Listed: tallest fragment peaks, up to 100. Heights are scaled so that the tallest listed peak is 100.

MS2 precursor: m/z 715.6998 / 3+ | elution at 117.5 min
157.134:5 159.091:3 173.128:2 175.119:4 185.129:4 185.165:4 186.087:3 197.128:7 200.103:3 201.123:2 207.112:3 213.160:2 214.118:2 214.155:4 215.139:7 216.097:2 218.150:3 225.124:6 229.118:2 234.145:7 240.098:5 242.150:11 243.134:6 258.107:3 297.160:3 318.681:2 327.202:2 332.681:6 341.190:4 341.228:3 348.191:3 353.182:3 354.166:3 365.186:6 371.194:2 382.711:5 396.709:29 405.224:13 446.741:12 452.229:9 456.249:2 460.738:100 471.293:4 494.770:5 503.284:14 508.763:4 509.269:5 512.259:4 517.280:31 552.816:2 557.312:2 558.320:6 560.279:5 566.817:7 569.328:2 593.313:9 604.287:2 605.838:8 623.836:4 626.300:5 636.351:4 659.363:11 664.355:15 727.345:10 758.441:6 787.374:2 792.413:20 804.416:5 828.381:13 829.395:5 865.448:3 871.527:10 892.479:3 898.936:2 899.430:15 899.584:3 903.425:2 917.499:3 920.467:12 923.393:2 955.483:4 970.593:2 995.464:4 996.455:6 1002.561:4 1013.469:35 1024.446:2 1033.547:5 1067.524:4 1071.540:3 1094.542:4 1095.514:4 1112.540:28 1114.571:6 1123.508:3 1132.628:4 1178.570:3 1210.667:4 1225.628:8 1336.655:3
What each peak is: {"234.145": "y2 +SK", "365.186": "y3 +M", "512.259": "y4 +F", "626.300": "y5 +N", "727.345": "y6 +T", "828.381": "y7 +T", "899.430": "y8 +A", "1013.469": "y9 +N", "1112.540": "y10 +V", "1225.628": "y11 +I", "185.129": "b2 +AL", "341.228": "b3 +R", "456.249": "b4 +D", "593.313": "b5 +H", "297.160": "b5++", "664.355": "b6 +A", "332.681": "b6++", "792.413": "b7 +Q", "396.709": "b7++", "920.467": "b8 +Q", "460.738": "b8++", "1033.547": "b9 +I", "517.280": "b9++", "1132.628": "b10 +V", "566.817": "b10++", "623.836": "b11++ +N", "659.363": "b12++ +A", "995.464": "y9-H2O", "996.455": "y9-NH3", "1094.542": "y10-H2O", "1095.514": "y10-NH3", "1336.655": "y12-NH3", "452.229": "b8-NH3++", "508.763": "b9-NH3++", "157.134": "a2", "892.479": "a8", "185.165": "internal IV-CO", "186.087": "internal NA", "200.103": "internal AQ", "213.160": "internal IV", "214.118": "internal VN", "214.155": "internal QI-CO", "216.097": "internal TN", "242.150": "internal QI", "327.202": "internal IVN"}
Candidate: ALRDHAQQIVNATTNFMSK
Probability correct: 0.99
PTMs: none
Mass error: -1.0 ppm
Share of listed intensity explained: 66%
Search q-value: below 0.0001

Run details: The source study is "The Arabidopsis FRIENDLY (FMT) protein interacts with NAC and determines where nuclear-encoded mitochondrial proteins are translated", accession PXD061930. Taxon: Arabidopsis thaliana. The sample: material: seedlings; time: 8 days growth, 6 h biotin labelling; medium: liquid medium; extract: streptavidin-purified biotinylated proteins, on-bead trypsin digest. enzyme=trypsin. The mass spectrometer used for acquisition was Q Exactive Plus.